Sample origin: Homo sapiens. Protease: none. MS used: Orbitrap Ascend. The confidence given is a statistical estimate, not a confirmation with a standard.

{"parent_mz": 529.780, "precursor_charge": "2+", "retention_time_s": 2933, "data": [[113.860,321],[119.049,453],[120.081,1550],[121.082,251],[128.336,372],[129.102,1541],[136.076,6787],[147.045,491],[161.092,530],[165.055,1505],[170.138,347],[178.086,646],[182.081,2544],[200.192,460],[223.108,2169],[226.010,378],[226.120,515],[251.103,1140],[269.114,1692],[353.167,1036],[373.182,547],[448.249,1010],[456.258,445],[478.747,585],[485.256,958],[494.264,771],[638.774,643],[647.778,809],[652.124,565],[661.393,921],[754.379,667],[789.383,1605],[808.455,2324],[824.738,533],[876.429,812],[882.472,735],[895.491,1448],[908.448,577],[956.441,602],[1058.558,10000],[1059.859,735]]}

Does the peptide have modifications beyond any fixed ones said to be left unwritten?
None.

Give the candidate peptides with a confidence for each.
YSFDKLKSA 0.99

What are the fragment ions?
[(120.081, "Imm-F"), (136.076, "Imm-Y"), (223.108, "a2"), (251.103, "b2"), (448.249, "y8 2+"), (485.256, "b8 2+"), (661.393, "y6"), (754.379, "b6"), (808.455, "y7"), (882.472, "b7"), (895.491, "y8"), (1058.558, "precursor")]